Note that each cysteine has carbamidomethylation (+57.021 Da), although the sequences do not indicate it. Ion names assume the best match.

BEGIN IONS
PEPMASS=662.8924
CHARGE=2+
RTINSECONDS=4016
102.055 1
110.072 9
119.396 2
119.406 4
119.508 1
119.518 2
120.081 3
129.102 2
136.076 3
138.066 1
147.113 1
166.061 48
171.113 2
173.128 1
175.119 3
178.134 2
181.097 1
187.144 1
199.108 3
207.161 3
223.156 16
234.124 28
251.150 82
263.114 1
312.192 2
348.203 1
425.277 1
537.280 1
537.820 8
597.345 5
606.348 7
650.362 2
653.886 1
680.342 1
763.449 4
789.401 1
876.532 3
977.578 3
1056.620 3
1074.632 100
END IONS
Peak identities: y1 = 175.119, y4 = 537.280, y5 = 650.362, y6 = 763.449, y7 = 876.532, y8 = 977.578, y9 = 1074.632, y9^2 = 537.820, y10^2 = 606.348, b2 = 251.150, b3 = 348.203, y9-18 = 1056.620, y10-18^2 = 597.345, a2 = 223.156, precursor-18^2 = 653.886, internal PT-28 = 171.113, internal PT-18 = 181.097, internal PT = 199.108, internal PTI = 312.192, internal PTII = 425.277, imm H = 110.072, imm Y = 136.076
Rank 1: IHPTIIIQAYR
Reliability: 99%
Modifications: none
Elemental formula: C62H101N17O15
Precursor mass error: +3.0 ppm
Explained intensity: 71%
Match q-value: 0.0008
Organism: Pristionchus pacificus
Precursor neutral mass: 1323.770 Da

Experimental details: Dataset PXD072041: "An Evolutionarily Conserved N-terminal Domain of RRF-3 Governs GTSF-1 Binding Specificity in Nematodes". Organisms in this study: Caenorhabditis briggsae and Pristionchus pacificus. The study tests whether the nematode GTSF-1 binds the RNA-dependent RNA polymerase RRF-3, rather than PIWI, across nematode species, and maps the binding domain. Immunoprecipitation with mass spectrometry of GTSF-1 from gravid adult lysates of C. briggsae and P. pacificus was compared with rabbit IgG control pull-downs or gtsf-1 deletion animals, with 4 biological replicates. Sample details: material: whole animals (gravid adults); genotype: wild type; treatment: IgG control (rabbit IgG); time: adult; extract: immunoprecipitation. Proteolysis: trypsin. Mass spectrometer: Q Exactive Plus. Fragmentation method: HCD.